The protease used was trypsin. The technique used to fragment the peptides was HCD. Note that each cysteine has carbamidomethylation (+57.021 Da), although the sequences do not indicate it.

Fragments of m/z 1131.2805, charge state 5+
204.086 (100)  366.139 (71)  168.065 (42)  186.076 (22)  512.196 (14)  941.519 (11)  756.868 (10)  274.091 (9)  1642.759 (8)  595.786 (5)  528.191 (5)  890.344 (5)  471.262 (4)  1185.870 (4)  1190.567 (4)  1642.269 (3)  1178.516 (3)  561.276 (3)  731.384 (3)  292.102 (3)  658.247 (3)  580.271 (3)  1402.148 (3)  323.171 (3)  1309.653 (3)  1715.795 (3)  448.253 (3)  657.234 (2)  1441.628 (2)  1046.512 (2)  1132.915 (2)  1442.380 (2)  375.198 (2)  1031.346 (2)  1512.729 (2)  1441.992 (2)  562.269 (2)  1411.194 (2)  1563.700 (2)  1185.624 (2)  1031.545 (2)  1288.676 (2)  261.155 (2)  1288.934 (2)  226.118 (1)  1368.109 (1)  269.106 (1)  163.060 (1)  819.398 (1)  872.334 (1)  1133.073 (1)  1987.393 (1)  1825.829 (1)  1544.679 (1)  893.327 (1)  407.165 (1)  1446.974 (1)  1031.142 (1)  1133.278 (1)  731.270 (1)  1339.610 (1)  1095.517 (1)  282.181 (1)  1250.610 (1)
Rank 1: not identified
Precursor neutral mass: 5651.366 Da